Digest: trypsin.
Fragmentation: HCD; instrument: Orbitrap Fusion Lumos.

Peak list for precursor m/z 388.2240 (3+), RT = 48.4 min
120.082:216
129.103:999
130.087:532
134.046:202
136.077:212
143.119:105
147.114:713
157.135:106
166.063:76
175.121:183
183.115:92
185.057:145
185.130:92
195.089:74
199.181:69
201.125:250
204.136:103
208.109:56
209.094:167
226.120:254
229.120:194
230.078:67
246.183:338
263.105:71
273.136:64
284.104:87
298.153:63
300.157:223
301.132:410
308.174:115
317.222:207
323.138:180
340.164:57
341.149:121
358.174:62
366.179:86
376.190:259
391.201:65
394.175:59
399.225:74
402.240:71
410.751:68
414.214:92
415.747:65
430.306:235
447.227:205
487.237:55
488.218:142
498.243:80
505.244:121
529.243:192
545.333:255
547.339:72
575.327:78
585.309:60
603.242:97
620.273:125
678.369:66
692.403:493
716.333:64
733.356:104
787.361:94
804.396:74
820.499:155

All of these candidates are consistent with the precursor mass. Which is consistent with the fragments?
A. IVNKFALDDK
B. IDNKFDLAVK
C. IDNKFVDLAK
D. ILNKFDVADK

Option B, IDNKFDLAVK. Matched b and y ions: 1 for A, 10 for B, 6 for C and 2 for D.

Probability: 99%
Assignments: immonium F (120.082); y1-H2O (129.103); y1-NH3 (130.087); y1 (147.114); a2 (201.125); b2 (229.120); y2 (246.183); internal-DLA (300.157); y3 (317.222); b6-H2O 2+ (358.174); internal-FDL (376.190); internal-KFD (391.201); internal-DLAV (399.225); y7-NH3 2+ (402.240); y7 2+ (410.751); y4 (430.306); internal-FDLA (447.227); internal-DNKF (505.244); y5 (545.333); y6 (692.403); b6-NH3 (716.333); b6 (733.356); y7 (820.499)